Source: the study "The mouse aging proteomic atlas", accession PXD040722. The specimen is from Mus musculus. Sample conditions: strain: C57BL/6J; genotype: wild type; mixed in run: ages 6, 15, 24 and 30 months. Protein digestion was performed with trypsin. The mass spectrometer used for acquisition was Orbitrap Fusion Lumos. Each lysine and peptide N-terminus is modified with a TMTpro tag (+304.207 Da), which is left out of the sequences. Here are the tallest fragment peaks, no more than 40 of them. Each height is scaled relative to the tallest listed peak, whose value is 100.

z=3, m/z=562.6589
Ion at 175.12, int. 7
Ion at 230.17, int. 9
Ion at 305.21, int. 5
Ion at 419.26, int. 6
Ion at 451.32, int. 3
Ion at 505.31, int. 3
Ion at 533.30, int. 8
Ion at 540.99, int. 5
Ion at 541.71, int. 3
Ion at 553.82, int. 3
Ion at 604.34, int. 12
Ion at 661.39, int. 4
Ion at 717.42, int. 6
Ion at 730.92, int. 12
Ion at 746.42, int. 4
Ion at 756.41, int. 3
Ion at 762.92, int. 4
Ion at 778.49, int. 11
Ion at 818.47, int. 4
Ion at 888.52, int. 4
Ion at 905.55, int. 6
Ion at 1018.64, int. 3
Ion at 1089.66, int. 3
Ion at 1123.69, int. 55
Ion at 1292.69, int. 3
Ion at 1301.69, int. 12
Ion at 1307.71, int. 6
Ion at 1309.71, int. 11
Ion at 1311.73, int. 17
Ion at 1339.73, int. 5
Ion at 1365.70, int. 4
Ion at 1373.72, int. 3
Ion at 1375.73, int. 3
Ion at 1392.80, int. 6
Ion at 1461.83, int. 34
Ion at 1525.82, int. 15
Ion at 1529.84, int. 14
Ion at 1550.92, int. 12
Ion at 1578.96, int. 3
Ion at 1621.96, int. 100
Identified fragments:
| m/z | ion |
|---|---|
| 175.12 | y1 |
| 305.21 | tag ion |
| 419.26 | b1 |
| 505.31 | a2 |
| 533.30 | b2 |
| 604.34 | b3 |
| 717.42 | b4 |
| 818.47 | b5 |
| 905.55 | y5-CH4SO |
| 1018.64 | y6-CH4SO |
| 1089.66 | y7-CH4SO |
Candidate: NNAITM(+15.99)NKR
Estimated probability: 90%
Not ruled out: n/a
Modified residues: oxidation on M6 | Calculated mass: 1684.9540 Da | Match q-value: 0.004 | Organism: Mus musculus | Neutral mass: 1684.955 Da